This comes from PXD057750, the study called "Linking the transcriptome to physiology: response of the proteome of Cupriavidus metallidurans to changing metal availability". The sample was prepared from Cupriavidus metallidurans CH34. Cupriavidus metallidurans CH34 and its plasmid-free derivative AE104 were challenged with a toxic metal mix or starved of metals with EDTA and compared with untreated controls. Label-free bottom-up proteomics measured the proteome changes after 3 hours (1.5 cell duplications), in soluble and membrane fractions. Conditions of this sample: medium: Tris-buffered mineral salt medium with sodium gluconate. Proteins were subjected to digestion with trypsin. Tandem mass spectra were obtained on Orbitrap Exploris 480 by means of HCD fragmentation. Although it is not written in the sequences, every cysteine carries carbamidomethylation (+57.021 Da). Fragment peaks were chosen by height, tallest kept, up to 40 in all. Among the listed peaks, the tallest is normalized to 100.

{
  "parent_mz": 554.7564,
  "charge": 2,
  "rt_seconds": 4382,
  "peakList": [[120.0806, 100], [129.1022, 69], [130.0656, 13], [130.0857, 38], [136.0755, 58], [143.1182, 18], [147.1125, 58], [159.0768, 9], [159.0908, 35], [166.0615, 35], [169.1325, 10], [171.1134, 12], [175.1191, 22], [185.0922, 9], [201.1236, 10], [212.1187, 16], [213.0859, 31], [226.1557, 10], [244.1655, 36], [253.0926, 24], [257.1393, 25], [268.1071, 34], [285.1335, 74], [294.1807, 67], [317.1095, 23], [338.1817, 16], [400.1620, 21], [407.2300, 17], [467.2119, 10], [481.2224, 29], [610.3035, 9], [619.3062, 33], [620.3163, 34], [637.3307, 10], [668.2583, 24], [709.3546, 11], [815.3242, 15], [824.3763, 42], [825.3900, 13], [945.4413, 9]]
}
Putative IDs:
1. FHDVSNDFK | confident, 99%
Modified residues: none | Formula: C50H69N13O16 | Monoisotopic mass: 1107.4985 Da | Error: -0.2 ppm | Share of listed intensity explained: 53% | Cleavages seen: 5 of 8 | Protein's organism: Cupriavidus metallidurans
Fragment ions: 147.1125 y1, 294.1807 y2, 709.3546 y6, 824.3763 y7, 481.2224 y8^2, 285.1335 b2, 400.1620 b3, 815.3242 b7, 129.1022 y1-H2O, 130.0857 y1-NH3, 257.1393 a2, 253.0926 int(HD), 317.1095 int(SND), 120.0806 F immonium